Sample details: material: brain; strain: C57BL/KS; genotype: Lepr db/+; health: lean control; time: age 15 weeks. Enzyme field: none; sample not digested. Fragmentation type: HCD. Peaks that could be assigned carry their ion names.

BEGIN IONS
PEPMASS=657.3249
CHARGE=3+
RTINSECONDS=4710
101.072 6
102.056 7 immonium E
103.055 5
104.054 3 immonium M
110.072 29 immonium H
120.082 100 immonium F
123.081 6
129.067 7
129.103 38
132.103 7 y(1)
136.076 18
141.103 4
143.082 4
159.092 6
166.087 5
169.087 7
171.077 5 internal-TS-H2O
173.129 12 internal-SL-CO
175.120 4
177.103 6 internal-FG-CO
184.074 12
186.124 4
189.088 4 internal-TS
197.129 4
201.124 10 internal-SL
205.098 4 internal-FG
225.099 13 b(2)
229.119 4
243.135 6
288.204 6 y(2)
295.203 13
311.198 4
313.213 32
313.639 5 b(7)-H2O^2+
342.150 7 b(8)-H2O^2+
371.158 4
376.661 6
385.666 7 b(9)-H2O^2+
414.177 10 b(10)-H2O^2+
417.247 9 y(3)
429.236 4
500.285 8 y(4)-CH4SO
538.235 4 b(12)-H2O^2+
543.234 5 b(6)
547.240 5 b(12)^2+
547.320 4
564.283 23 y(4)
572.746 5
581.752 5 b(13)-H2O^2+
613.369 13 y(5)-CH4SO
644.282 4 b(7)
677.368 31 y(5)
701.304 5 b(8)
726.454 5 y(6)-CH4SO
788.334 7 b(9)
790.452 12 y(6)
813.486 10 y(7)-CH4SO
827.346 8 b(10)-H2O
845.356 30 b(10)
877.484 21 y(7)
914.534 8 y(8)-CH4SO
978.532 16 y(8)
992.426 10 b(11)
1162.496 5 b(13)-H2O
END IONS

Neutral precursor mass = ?
The value is 1968.953 Da, the product of (m/z − 1.00728) and 3.

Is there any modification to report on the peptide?
Yes, this peptide carries oxidation on M16.

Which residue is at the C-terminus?
Leucine or isoleucine, i.e. L/I.

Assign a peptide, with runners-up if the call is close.
HSFGGGTGSGFTSLLM(ox)ERL (secure)

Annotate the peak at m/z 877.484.
The annotation at m/z 877.484 is y(7), which stands for the last 7 residues (SLLMERL), charge 1+.